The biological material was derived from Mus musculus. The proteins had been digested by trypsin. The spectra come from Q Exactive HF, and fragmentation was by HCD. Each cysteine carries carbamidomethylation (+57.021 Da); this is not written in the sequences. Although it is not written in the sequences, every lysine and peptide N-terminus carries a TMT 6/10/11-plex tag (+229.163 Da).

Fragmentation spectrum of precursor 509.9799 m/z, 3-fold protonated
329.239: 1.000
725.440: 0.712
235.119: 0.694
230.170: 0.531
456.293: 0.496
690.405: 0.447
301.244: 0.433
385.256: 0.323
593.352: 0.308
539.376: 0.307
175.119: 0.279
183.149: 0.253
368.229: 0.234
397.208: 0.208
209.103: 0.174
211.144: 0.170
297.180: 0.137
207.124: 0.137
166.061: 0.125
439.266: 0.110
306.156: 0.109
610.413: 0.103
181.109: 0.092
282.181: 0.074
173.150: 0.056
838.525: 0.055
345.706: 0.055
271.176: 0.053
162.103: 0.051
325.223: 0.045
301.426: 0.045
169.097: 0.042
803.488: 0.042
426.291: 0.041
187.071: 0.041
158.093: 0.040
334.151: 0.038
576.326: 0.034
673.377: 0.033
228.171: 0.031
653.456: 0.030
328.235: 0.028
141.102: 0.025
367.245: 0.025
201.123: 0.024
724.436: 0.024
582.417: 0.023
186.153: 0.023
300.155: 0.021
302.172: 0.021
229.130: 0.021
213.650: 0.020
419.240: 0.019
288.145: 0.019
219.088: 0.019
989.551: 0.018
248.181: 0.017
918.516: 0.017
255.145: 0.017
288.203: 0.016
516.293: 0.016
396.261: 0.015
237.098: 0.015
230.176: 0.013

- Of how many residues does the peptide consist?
  It has 12 residues.

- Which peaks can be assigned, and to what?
  y1 = 175.119, y2 = 288.203, y3 = 385.256, y4 = 456.293, y5 = 593.352, y5++ = 297.180, y6 = 690.405, y6++ = 345.706, y7 = 803.488, y8 = 918.516, y9 = 989.551, b1 = 329.239, b2 = 426.291, b3 = 539.376, b4 = 610.413, b5 = 725.440, b6 = 838.525, y1-NH3 = 158.093, y2-NH3 = 271.176, y3-H2O = 367.245, y3-NH3 = 368.229, y4-NH3 = 439.266, y5-NH3 = 576.326, y6-NH3 = 673.377, a1 = 301.244, a4 = 582.417, AP-CO internal = 141.102, AP internal = 169.097, HA-CO internal = 181.109, PL-CO internal = 183.149, AD internal = 187.071, PH-CO internal = 207.124, HA internal = 209.103, PL internal = 211.144, PH internal = 235.119, PLA internal = 282.181, LAD internal = 300.155, PHA internal = 306.156, PLAD internal = 397.208, IPHA internal = 419.240, PHAPI internal = 516.293, tag ion = 230.170

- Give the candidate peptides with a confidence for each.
  1) VPLADIPHAPIR (prob. 0.99)